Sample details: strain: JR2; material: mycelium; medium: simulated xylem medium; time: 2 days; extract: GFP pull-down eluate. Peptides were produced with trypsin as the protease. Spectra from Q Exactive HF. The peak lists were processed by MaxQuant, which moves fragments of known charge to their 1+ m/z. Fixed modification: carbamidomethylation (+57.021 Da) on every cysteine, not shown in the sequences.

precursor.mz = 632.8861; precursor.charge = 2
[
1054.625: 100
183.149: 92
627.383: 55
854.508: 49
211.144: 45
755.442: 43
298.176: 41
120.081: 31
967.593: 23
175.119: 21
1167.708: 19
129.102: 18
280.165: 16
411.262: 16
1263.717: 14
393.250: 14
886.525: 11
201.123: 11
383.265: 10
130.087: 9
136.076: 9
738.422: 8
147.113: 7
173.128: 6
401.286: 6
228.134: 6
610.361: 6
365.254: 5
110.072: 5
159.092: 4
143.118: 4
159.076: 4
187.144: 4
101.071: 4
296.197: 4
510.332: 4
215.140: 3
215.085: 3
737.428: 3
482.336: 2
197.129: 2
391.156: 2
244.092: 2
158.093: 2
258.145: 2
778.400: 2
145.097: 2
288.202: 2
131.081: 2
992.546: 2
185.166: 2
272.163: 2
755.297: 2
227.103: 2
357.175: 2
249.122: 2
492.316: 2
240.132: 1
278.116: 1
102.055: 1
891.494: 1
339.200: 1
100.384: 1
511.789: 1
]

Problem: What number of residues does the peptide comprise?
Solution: 11 residues.

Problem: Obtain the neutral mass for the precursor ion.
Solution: Applying (m/z − 1.00728) × 2 yields 1263.758 Da.

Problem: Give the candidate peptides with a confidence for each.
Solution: PLSLVQPEILR 0.99

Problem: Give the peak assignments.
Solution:
- 101.071: imm(Q)
- 102.055: imm(E)
- 158.093: y1-NH3
- 173.128: int(LS-CO)
- 175.119: y1
- 183.149: a2
- 201.123: int(LS)
- 211.144: b2
- 227.103: int(PE)
- 228.134: int(VQ)
- 280.165: b3-H2O
- 288.202: y2
- 298.176: b3
- 383.265: a4
- 393.250: b4-H2O
- 401.286: y3
- 411.262: b4
- 482.336: a5
- 492.316: b5-H2O
- 510.332: b5
- 610.361: y5-NH3
- 627.383: y5
- 737.428: y6-H2O
- 755.442: y6
- 854.508: y7
- 967.593: y8
- 1054.625: y9
- 1167.708: y10

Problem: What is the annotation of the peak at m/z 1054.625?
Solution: m/z 1054.625 is due to y9, that is, the last 9 residues (SLVQPEILR), charge 1+.